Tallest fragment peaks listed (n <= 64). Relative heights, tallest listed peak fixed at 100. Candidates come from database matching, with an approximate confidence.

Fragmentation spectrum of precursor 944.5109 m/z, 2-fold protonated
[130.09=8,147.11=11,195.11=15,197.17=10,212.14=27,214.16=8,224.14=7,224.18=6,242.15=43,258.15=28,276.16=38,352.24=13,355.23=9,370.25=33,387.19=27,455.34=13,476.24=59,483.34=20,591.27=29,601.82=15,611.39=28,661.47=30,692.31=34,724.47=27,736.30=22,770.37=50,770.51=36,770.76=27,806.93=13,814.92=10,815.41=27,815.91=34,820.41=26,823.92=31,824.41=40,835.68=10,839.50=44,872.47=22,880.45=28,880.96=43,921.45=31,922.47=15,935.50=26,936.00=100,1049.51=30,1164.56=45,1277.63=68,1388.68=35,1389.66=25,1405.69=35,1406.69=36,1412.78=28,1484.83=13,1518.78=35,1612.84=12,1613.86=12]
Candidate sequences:
1. KLQLQLDQTKTDAEEK (firm)
Mods: none
Elemental formula: C80H138N22O30
Theoretical neutral mass: 1886.9949 Da
Precursor error: +6.5 ppm
Stretches of unproven order: A13-E14
Annotated peaks:
mz,ion
147.11,y1
276.16,y2
476.24,y4
591.27,y5
692.31,y6
820.41,y7
921.45,y8
1049.51,y9
1164.56,y10
1277.63,y11
1405.69,y12
1518.78,y13
823.92,y14^2
880.45,y15^2
370.25,b3
483.34,b4
611.39,b5
724.47,b6
839.50,b7
1412.78,b12
1612.84,b14
806.93,b14^2
130.09,y1-NH3
258.15,y2-H2O
387.19,y3-H2O
814.92,y14-H2O^2
815.41,y14-NH3^2
224.18,b2-H2O
352.24,b3-H2O
455.34,a4
935.50,prec-H2O^2
936.00,prec-NH3^2
214.16,internal-LQ-CO
242.15,internal-LQ
355.23,internal-LQL
815.91,y14-NH3^2 isotope
824.41,y14^2 isotope
880.96,y15^2 isotope
1406.69,y12 isotope

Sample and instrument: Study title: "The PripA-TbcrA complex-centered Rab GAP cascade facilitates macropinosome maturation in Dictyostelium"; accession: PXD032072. This one is from Dictyostelium discoideum. Proteolytic enzyme: trypsin. The instrument was Q Exactive, and the fragmentation method was HCD.